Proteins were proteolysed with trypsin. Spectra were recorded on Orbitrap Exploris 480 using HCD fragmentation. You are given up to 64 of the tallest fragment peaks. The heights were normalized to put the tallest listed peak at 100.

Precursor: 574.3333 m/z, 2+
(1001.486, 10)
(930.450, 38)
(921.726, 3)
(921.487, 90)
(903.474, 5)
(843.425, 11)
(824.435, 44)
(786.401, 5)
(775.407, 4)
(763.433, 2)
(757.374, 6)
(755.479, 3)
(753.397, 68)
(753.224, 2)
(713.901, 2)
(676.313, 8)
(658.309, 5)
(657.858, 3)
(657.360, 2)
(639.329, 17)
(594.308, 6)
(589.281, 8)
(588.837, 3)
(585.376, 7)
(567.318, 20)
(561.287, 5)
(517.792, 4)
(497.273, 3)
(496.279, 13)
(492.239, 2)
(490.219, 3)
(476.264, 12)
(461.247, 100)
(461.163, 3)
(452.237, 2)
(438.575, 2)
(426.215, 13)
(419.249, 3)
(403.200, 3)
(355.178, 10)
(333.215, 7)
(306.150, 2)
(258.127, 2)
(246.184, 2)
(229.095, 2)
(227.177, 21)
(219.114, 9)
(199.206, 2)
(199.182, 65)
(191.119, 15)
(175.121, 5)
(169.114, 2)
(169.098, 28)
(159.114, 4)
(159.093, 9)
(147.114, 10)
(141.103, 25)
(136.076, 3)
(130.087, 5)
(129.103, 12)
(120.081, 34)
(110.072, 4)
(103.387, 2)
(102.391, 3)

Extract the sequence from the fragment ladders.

The precursor ion (m/z 574.3333, charge 2+) has a neutral mass of 1146.652 Da.

y series, read from the C-terminus, beginning at water plus a proton (19.018):
y1 147.114: +128.096 = K
y2 246.184: +99.070 = V
y3 333.215: +87.031 = S
y4 496.279: +163.064 = Y
y5 567.318: +71.039 = A
y6 753.397: +186.079 = W
y7 824.435: +71.038 = A
y8 921.487: +97.052 = P
Beyond the last y ion, up to the whole peptide (MH+): 226.17 = possibly L/I + L/I

Result: [226.17 Da]PAWAYSVK, incomplete where a mass is shown.

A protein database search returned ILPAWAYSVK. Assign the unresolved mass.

226.17 = IL (calculated 226.168)
The peptide's calculated mass is 1146.644 Da.

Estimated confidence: 0.99
Fragment annotation: 129.103 y1-H2O; 130.087 y1-NH3; 136.076 Y immonium; 141.103 internal-PA-CO; 147.114 y1; 159.093 W immonium; 169.098 internal-PA; 199.182 a2; 227.177 b2; 246.184 y2; 258.127 internal-AW; 333.215 y3; 355.178 internal-PAW; 426.215 internal-PAWA; 461.247 y8(2+); 496.279 y4; 517.792 y9(2+); 567.318 y5; 589.281 internal-PAWAY; 676.313 internal-PAWAYS; 753.397 y6; 824.435 y7; 903.474 y8-H2O; 921.487 y8
Likely co-fragmented peptide: FASGFYGPFR (2+), giving 175.121 y1; 219.114 b2; 476.264 y4; 639.329 y5; 786.401 y6; 843.425 y7; 930.450 y8; 1001.486 y9